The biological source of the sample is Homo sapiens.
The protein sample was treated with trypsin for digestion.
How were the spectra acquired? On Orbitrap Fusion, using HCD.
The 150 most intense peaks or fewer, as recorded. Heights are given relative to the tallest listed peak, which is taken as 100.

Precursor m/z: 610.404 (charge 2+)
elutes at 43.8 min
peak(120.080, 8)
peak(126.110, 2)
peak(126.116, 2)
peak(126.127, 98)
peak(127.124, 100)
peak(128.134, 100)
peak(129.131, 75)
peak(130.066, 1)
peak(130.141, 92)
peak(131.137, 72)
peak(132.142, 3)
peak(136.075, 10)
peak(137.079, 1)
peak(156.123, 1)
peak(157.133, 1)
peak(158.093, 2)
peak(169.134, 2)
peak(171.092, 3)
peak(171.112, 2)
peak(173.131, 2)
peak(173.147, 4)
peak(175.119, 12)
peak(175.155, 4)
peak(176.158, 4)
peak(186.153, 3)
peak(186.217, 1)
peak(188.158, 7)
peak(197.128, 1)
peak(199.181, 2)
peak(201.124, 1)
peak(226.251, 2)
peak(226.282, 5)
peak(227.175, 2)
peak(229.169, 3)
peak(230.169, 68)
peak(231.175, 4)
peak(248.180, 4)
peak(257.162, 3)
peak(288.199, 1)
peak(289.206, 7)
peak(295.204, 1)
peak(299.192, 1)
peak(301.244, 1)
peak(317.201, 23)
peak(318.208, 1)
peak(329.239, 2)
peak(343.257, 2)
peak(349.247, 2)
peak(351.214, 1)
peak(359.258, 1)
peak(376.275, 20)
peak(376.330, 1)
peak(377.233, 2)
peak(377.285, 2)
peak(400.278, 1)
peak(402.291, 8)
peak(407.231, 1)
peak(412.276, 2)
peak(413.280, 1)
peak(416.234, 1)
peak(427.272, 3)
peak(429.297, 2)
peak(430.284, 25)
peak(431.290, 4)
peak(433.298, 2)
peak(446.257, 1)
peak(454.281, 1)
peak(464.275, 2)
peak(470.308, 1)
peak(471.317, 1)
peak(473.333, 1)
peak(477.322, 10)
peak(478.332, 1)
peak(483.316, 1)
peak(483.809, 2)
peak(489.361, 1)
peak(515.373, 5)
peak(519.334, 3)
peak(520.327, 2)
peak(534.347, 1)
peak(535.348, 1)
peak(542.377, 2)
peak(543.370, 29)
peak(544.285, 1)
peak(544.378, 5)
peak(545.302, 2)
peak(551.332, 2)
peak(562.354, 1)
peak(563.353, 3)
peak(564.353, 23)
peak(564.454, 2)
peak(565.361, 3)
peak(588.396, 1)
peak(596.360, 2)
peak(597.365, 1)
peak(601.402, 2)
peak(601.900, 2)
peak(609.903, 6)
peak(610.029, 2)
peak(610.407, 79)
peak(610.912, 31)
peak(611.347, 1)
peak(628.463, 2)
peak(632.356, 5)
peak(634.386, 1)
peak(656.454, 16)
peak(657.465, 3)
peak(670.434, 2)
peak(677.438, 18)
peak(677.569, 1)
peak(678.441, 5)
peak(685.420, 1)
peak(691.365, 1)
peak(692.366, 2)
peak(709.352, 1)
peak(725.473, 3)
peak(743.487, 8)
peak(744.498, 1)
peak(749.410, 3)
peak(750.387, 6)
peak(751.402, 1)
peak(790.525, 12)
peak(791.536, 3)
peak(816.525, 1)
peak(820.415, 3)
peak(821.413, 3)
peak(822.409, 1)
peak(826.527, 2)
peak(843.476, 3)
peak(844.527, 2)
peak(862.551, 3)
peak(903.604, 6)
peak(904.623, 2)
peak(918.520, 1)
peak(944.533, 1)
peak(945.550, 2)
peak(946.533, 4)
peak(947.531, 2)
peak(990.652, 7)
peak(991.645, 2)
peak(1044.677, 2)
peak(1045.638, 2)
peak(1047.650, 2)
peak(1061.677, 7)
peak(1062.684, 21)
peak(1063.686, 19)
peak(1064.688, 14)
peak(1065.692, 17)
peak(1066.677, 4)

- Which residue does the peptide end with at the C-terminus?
  K = lysine.

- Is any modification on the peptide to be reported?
  Yep: a TMT 6/10/11-plex tag on the N-terminus and a TMT 6/10/11-plex tag on K7.

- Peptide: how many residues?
  It contains 7 residues.

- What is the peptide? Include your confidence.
  (+229.16)-SLLLSTK(+229.16), very high

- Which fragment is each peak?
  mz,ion
126.116,reporter ion
126.127,reporter ion
127.124,reporter ion
128.134,reporter ion
129.131,reporter ion
130.141,reporter ion
131.137,reporter ion
132.142,reporter ion iso1
199.181,internal LL-CO
201.124,internal LS
227.175,internal LL
230.169,whole tag
231.175,whole tag iso1
289.206,a1
317.201,b1
318.208,b1 iso1
376.275,y1
402.291,a2
412.276,b2-H2O
413.280,b2-H2O iso1
430.284,b2
431.290,b2 iso1
477.322,y2
515.373,a3
543.370,b3
564.353,y3
565.361,y3 iso1
601.402,precursor-H2O²⁺
601.900,precursor-H2O²⁺ iso1
610.407,precursor²⁺
610.912,precursor²⁺ iso1
656.454,b4
677.438,y4
678.441,y4 iso1
725.473,b5-H2O
743.487,b5
790.525,y5
791.536,y5 iso1
826.527,b6-H2O
844.527,b6
903.604,y6

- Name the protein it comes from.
  Ras GTPase-activating-like protein IQGAP3 (IQGAP3, Q86VI3), residues 1364 to 1370; number of other genes with the same peptide: 1.